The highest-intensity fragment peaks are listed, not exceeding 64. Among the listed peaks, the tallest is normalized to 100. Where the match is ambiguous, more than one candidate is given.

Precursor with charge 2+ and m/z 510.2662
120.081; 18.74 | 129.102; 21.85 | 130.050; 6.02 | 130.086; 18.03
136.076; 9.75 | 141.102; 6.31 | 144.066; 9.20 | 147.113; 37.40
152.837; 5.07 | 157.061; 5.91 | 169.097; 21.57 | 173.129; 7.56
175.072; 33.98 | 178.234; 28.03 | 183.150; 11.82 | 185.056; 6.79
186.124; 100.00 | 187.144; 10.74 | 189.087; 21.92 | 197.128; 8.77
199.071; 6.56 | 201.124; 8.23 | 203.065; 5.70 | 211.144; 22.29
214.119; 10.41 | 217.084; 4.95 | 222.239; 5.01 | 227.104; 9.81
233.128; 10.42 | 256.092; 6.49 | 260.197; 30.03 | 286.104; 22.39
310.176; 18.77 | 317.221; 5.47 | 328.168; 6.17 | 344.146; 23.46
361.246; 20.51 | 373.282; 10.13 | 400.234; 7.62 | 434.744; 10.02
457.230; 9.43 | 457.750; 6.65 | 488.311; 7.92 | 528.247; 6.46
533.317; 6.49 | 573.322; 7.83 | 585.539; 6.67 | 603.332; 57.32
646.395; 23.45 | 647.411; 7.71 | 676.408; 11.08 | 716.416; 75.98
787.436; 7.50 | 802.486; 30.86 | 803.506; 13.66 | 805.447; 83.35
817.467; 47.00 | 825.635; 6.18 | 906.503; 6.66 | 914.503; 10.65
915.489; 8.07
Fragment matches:
y1	147.113
y2	260.197
y3	373.282
y4	488.311
y5	603.332
y6	716.416
y7	817.467
b2	203.065
y1-H2O	129.102
y1-NH3	130.086
y7-H2O²⁺	400.234
b2-H2O	185.056
b3-H2O	286.104
a2	175.072
int(LDD)	344.146
int(LDDL)	457.230
Peptide call: DSTLDDLLK [highly likely]; else DSTIDDILK [less likely]
Theoretical neutral mass: 1018.5183 Da | Matched intensity: 39% | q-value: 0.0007 | Precursor neutral mass: 1018.518 Da | Order taken from the database: D1-S2

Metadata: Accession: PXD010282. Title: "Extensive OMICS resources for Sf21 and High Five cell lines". The study covers Spodoptera frugiperda and Trichoplusia ni. The sample: strain: High Five; material: cells; extract: tryptic peptides, high pH reversed-phase prefractionated; method: MaxQuant Andromeda peak list, HCD FTMS. Proteins were subjected to digestion with trypsin. Multiply charged fragments may be listed at their singly charged m/z, since the data were charge-deconvoluted.